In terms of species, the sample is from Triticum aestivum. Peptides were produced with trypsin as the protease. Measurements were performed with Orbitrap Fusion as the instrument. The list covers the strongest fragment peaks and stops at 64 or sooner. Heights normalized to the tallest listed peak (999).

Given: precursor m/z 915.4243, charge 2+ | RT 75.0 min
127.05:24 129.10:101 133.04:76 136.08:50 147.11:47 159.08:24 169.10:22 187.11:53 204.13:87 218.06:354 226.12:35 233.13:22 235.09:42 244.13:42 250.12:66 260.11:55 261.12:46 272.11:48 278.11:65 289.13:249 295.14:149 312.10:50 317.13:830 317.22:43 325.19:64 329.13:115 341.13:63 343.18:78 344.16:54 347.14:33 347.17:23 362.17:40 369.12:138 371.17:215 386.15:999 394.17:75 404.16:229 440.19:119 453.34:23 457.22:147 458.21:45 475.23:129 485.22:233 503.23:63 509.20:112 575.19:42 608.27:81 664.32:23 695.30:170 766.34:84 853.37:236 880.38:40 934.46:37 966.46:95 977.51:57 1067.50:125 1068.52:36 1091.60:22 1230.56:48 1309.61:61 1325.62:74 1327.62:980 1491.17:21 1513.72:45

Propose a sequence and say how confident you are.
C(cam)GVSVPYTISASVDC(cam)SK, probability 0.99

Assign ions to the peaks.
  386.15 b4-H2O+
  1327.62 y12+
  317.13 b3+
  218.06 b2+
  289.13 a3+
  853.37 y8+
  485.22 b5-H2O+
  404.16 b4+
  695.30 y6+
  475.23 a5+
  1067.50 y10+
  509.20 y4+
  129.10 y1-H2O+
  966.46 y9+
  766.34 y7+
  608.27 y5+
  133.04 a1+
  394.17 y3+
  503.23 b5+
  1309.61 y12-H2O+
  344.16 int(PYT-H2O)
  187.11 int(VS)
  136.08 imm. Y
  1230.56 y11+
  147.11 y1+
  261.12 int(PY)
  1513.72 y14+
  244.13 int(GVS)
  362.17 int(PYT)
  226.12 int(GVS-H2O)
  159.08 int(SA)
  664.32 y12++
  169.10 int(VS-H2O)
  233.13 int(PY-CO)

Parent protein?
Non-specific lipid-transfer protein (LTP2, L7Q3U1), residues 103 to 119; it is shared, with other genes numbering 2.